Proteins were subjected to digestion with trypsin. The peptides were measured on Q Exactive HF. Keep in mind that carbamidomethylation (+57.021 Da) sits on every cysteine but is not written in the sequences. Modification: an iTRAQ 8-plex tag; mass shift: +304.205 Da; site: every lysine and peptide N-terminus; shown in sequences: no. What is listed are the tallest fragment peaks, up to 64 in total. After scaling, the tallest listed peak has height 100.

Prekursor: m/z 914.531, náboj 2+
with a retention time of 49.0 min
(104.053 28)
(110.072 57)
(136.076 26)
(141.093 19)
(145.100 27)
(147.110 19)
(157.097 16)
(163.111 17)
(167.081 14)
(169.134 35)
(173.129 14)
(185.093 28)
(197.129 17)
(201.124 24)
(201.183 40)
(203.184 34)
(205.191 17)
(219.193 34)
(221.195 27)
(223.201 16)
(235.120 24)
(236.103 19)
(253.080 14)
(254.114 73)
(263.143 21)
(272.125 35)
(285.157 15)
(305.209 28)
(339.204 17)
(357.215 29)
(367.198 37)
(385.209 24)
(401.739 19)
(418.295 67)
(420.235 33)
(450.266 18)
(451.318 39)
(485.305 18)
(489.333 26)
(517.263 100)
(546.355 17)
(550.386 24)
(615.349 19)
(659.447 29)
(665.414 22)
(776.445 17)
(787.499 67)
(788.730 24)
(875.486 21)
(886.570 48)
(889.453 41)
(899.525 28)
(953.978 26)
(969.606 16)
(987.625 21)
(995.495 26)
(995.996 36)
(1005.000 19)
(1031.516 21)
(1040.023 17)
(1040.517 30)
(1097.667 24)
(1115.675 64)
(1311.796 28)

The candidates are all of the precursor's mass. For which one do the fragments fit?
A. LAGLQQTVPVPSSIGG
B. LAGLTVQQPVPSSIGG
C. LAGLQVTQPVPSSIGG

Answer: C, LAGLQVTQPVPSSIGG.

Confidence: very strong
What each peak is: y6 = 517.263, b1 = 418.295, b2 = 489.333, b3 = 546.355, b4 = 659.447, b5 = 787.499, b6 = 886.570, b7 = 987.625, b8 = 1115.675, b10 = 1311.796, b7-H2O = 969.606, b8-H2O = 1097.667, internal-PSS-H2O = 254.114, internal-PSS = 272.125, internal-PSSI = 385.209